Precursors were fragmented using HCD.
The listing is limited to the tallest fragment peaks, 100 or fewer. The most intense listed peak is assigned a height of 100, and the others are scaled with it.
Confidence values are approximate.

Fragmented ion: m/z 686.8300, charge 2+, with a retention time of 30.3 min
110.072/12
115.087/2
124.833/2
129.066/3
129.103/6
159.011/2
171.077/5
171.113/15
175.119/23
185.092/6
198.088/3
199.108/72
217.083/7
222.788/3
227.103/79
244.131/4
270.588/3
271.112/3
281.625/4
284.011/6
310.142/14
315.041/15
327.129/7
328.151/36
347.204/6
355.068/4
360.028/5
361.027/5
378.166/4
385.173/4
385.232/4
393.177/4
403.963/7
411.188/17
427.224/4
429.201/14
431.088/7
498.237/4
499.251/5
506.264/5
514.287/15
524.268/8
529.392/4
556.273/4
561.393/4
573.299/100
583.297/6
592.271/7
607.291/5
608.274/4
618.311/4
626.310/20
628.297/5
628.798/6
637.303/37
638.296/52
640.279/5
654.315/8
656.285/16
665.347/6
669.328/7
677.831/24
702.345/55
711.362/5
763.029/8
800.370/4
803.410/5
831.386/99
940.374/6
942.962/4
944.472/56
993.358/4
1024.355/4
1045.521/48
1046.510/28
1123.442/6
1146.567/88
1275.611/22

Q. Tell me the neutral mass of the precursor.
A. First m/z − 1.00728, then × 2: 1371.645 Da.

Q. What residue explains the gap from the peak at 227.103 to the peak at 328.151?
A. For a gap of 101.048, the match is threonine (T), with residue mass 101.048.

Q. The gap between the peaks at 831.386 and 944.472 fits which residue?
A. Between the peaks lies a gap of 113.086, matching leucine or isoleucine (L/I), for which the residue mass is 113.084.

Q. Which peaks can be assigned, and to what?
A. 175.119: y1 | 347.204: y3 | 573.299: y5 | 702.345: y6 | 831.386: y7 | 944.472: y8 | 1045.521: y9 | 1146.567: y10 | 1275.611: y11 | 227.103: b2 | 328.151: b3 | 429.201: b4 | 800.370: b7 | 556.273: y5-NH3 | 310.142: b3-H2O | 411.188: b4-H2O | 524.268: b5-H2O | 199.108: a2 | 677.831: parent-H2O(2+)

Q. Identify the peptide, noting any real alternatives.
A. PETTLEEPETAR
Confidence in the match: fairly confident

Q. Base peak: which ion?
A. The peak at m/z 573.299 comes from y5, that is, the last 5 residues (PETAR), charge 1+.

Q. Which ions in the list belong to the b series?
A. b2, b3, b4 and b7.